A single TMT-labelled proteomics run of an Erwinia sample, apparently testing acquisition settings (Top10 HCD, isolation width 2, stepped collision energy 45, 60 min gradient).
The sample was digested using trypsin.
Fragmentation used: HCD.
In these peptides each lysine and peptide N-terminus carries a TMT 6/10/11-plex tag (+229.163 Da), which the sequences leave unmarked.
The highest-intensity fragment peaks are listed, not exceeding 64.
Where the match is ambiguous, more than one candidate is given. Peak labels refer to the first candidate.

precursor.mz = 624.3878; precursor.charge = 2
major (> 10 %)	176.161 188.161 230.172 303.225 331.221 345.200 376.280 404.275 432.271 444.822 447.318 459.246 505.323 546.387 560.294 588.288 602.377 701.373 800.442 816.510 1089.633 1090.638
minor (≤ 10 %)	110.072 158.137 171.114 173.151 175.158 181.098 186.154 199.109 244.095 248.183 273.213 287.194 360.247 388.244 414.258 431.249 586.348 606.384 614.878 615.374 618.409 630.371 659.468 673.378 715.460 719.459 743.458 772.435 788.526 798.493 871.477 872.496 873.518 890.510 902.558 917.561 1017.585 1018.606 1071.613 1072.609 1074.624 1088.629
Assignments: 376.280 [y1]; 505.323 [y2]; 618.409 [y3]; 719.459 [y4]; 816.510 [y5]; 917.561 [y6]; 331.221 [b1]; 432.271 [b2]; 630.371 [b4]; 743.458 [b5]; 872.496 [b6]; 798.493 [y5-H2O]; 414.258 [b2-H2O]; 303.225 [a1]; 404.275 [a2]; 602.377 [a4]; 715.460 [a5]; 230.172 [whole tag]
Call: TTPTIEK (prob. 0.99)
Mods: only the fixed ones | Molecular formula: C50[13C]8H100N10[15N]2O17 | Mass error: +5.8 ppm | Explained intensity: 42% | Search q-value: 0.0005